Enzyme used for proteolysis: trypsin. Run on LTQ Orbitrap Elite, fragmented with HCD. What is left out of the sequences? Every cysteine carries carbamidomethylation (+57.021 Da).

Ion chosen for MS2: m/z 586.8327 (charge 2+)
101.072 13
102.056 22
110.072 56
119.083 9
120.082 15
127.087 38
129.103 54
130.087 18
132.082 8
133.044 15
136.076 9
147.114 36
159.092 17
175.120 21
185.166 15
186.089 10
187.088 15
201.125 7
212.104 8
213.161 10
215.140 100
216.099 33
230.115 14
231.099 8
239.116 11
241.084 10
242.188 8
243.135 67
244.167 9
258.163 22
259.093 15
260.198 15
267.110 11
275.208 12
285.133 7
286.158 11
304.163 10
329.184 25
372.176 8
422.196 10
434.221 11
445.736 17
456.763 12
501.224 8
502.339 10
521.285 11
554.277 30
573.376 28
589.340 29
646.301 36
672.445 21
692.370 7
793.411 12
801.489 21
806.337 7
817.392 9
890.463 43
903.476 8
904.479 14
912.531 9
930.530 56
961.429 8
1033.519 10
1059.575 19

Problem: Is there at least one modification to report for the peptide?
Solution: None to report.

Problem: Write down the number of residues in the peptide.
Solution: 10 residues long.

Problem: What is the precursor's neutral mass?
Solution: 1171.651 Da, obtained as 2 × (m/z − 1.00728).

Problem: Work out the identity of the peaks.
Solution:
147.114,y1
275.208,y2
502.339,y4
573.376,y5
672.445,y6
801.489,y7
930.530,y8
1059.575,y9
243.135,b2
372.176,b3
501.224,b4
129.103,y1-H2O
130.087,y1-NH3
456.763,y8-H2O 2+
521.285,y9-H2O 2+
215.140,a2
102.056,E immonium

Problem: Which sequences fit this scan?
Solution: LEEEVANLKK (0.99)
Likely also present: FHHWGCQCPDCVR, charge 3, m/z 586.91; its peaks: y1 175.120, b3 422.196, y3 434.221, y5 646.301, y6 806.337